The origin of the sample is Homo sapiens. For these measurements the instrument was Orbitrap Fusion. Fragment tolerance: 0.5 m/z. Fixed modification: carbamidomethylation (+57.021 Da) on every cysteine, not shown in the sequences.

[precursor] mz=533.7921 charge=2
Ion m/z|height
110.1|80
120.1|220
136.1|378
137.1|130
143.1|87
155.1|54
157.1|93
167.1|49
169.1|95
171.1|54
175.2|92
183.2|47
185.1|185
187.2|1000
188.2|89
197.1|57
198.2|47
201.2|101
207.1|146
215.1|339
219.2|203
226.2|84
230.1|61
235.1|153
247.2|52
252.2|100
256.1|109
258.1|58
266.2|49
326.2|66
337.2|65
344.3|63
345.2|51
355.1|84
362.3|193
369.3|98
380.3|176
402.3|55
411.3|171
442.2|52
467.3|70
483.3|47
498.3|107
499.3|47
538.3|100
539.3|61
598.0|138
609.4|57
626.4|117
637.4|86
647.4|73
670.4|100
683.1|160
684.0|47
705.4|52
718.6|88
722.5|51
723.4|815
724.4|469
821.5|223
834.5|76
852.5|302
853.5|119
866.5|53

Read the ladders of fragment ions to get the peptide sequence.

A precursor at m/z 533.7921 with charge 2+ means a neutral mass of 1065.570 Da.

y-ion series, C-terminus onward, starting at 19.018 (water plus a proton):
y 185.1: +166.1 = a gap (residues unknown)
y 256.1: +71.0 = A
y 369.3: +113.2 = L/I
y 498.3: +129.0 = E
y 626.4: +128.1 = K/Q
y 723.4: +97.0 = P
y 852.5: +129.1 = E
Mass difference, last y ion to MH+: 214.1 = possibly D + V, or L/I + T (order not shown)

Series: b; read from: N-terminus; start: a proton (1.007):
b2 215.1: +214.1 = possibly D + V, or L/I + T (order not shown)
b3 344.3: +129.2 = E

The steps fix [gap 214.1]EP(K/Q)ELA[gap 166.1], where a mass stands for residues that they leave open. Leu and Ile weigh the same, so both are written L.

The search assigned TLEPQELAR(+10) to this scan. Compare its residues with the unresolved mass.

Gap 214.1 -> TL (214.132)
Gap 166.1 -> R(+10) (166.109)
Its calculated mass is 1065.569 Da, and the precursor gives 1065.570.

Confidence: very strong
Fragment annotation: 167.1: y1-H2O, 185.1: y1, 187.2: a2, 197.1: b2-H2O, 215.1: b2, 256.1: y2, 326.2: b3-H2O, 344.3: b3, 362.3: y6++, 369.3: y3, 483.3: y8++, 498.3: y4, 499.3: y4 13C, 609.4: y5-NH3, 626.4: y5, 705.4: y6-H2O, 723.4: y6, 724.4: y6 13C, 834.5: y7-H2O, 852.5: y7, 853.5: y7 13C